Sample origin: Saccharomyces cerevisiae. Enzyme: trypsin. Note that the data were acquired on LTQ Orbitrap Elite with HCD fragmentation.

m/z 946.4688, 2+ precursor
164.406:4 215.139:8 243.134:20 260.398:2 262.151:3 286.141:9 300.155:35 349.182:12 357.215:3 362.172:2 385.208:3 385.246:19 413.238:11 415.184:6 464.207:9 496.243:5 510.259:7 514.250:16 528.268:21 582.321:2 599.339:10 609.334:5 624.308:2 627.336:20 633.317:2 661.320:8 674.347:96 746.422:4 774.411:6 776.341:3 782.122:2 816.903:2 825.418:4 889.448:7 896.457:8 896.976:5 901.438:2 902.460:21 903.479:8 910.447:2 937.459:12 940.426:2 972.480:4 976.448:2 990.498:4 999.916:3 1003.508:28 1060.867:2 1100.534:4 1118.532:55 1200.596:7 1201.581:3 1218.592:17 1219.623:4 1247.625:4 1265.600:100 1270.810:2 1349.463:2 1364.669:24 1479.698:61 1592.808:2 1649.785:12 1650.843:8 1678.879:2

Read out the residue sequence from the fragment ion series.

In neutral form, the 2+ precursor at m/z 946.4688 has a mass of 1890.923 Da.

The y ladder begins at 19.018 (water plus a proton) and is read from the C-terminus:
y2 262.151: +243.133 = possibly D + K, or R + S
y3 349.182: +87.031 = S
y4 464.207: +115.025 = D
y6 674.347: +210.140 = possibly L/I + P
y? 902.460: +228.113 = possibly D + L/I, or E + V, or M + P
y? 1003.508: +101.048 = T
y? 1118.532: +115.024 = D
y? 1265.600: +147.068 = F
y? 1364.669: +99.069 = V
y? 1479.698: +115.029 = D
y? 1649.785: +170.087 = possibly A + V, or G + L/I
MH+ exceeds the last y ion by 242.15, corresponding to possibly E + L/I, or K + N

Beginning at a proton (1.007), read the b ions from the N-terminus:
b2 243.134: +242.127 = possibly E + L/I, or K + N
b3 300.155: +57.021 = G
b4 413.238: +113.083 = L/I
b5 528.268: +115.030 = D
b6 627.336: +99.068 = V
b7 774.411: +147.075 = F
b? 1218.592: +444.181 = unidentified residues

Partial sequence: [242.127]GLDVFDT[228.113][210.140]DS[243.133]. Read L as L or I.

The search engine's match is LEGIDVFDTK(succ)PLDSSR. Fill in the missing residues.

- LE: calculated 242.127, observed 242.127
- K(succ): calculated 228.111, observed 228.113
- PL: calculated 210.137, observed 210.140
- SR: calculated 243.133, observed 243.133
Peptide mass: 1890.921 Da (calculated).

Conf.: very strong
Interpreted peaks: 215.139 a2, 243.134 b2, 262.151 y2, 286.141 int(GID), 300.155 b3, 349.182 y3, 362.172 int(DVF), 385.208 int(GIDV), 385.246 a4, 413.238 b4, 415.184 int(EGID), 464.207 y4, 510.259 b5-H2O, 528.268 b5, 599.339 a6, 609.334 b6-H2O, 627.336 b6, 674.347 y6, 774.411 b7, 902.460 y7, 937.459 precursor-H2O^2, 972.480 b9-H2O, 1003.508 y8, 1100.534 y9-H2O, 1118.532 y9, 1218.592 b10, 1265.600 y10, 1364.669 y11, 1479.698 y12, 1649.785 y14